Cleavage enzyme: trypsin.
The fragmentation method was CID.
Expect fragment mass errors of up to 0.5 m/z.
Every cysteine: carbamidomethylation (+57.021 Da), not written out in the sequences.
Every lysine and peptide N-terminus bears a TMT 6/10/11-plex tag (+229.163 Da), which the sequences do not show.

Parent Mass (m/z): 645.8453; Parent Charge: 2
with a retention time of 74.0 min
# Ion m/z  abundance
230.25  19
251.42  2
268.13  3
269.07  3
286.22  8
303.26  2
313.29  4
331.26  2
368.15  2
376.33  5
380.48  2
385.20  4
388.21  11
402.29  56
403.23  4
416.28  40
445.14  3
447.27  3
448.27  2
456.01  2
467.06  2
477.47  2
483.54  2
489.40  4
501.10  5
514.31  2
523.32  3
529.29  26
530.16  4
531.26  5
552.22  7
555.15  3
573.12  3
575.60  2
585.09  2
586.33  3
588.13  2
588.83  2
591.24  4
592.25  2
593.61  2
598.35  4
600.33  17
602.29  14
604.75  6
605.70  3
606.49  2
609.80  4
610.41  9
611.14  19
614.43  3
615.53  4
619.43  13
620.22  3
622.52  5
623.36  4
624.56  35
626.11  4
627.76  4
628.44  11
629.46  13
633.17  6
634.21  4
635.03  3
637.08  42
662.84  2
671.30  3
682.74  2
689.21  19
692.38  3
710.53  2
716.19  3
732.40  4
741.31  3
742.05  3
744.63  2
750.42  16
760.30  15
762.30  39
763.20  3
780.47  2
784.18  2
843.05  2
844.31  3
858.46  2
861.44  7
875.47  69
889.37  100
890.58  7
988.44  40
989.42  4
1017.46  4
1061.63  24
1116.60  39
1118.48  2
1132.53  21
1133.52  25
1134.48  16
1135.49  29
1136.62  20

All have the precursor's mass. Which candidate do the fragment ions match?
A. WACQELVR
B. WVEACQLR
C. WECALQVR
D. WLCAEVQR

D, sequence WLCAEVQR.

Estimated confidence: 0.99
Annotation:
303.26 y2
385.20 y3-NH3
388.21 a1
402.29 y3
403.23 y3 isotope
416.28 b1
514.31 y4-NH3
529.29 b2
530.16 b2 isotope
531.26 y4
602.29 y5
637.08 p-H2O^2
671.30 b3-H2O
689.21 b3
760.30 b4
762.30 y6
763.20 y6 isotope
858.46 y7-NH3
875.47 y7
889.37 b5
988.44 b6
989.42 b6 isotope
1116.60 b7